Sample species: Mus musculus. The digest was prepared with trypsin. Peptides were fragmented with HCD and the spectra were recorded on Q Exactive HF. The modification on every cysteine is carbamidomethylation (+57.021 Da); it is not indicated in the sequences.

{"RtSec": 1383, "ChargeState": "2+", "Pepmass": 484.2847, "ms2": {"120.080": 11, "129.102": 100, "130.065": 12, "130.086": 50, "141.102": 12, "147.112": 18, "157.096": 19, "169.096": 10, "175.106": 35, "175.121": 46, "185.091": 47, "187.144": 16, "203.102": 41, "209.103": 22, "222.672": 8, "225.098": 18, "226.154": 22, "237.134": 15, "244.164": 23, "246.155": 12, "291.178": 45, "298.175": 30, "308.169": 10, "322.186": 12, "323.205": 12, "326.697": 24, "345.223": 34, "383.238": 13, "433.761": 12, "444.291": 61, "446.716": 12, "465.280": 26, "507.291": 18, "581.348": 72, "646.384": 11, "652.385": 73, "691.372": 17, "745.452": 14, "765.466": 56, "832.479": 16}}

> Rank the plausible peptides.
TTLAHVVAR (99%)

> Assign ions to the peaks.
175.106: a2+, 185.091: b2-H2O+, 203.102: b2+, 209.103: int. AH, 237.134: int. HV, 246.155: y2+, 291.178: y5++, 298.175: b3-H2O+, 308.169: int. AHV, 322.186: int. LAH, 326.697: y6++, 345.223: y3+, 383.238: y7++, 433.761: y8++, 444.291: y4+, 581.348: y5+, 652.385: y6+, 765.466: y7+